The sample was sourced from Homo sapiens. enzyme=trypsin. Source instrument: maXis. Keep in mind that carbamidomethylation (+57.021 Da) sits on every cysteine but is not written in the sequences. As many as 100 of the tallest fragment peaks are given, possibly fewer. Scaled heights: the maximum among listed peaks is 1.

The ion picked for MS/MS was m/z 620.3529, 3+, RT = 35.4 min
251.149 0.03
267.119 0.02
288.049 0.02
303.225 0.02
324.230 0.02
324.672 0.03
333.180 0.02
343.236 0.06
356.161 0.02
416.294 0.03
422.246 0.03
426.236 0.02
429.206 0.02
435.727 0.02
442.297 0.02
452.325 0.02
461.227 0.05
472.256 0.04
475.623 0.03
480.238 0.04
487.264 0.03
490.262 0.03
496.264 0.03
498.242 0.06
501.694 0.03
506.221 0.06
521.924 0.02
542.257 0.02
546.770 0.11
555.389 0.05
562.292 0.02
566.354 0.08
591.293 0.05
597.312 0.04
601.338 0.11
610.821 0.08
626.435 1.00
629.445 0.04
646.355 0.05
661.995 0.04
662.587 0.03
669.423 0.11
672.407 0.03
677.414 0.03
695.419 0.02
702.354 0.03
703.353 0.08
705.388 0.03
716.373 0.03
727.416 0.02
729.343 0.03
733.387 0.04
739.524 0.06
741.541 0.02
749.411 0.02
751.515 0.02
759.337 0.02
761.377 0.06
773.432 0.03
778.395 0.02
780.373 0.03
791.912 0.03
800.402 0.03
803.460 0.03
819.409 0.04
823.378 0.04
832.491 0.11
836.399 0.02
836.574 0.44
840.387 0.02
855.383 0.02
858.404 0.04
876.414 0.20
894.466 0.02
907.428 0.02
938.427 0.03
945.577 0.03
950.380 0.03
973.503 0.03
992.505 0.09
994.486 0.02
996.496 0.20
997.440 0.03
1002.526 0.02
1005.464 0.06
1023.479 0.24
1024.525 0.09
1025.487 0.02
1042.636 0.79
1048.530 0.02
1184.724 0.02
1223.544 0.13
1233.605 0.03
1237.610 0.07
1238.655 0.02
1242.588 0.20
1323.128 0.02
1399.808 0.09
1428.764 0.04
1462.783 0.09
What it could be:
1. FN(deam)DKLAEGFPLPLLKR, 70%
Observed mass: 1858.037 Da
Assigned peaks: int. LPL = 324.230, y3 = 416.294, int. PLLK = 452.325, b4 = 506.221, y5 = 626.435, y12(2+) = 677.414, y6 = 739.524, y7 = 836.574, b8-18 = 858.404, b8 = 876.414, b9-18 = 1005.464, b9 = 1023.479, b11 = 1233.605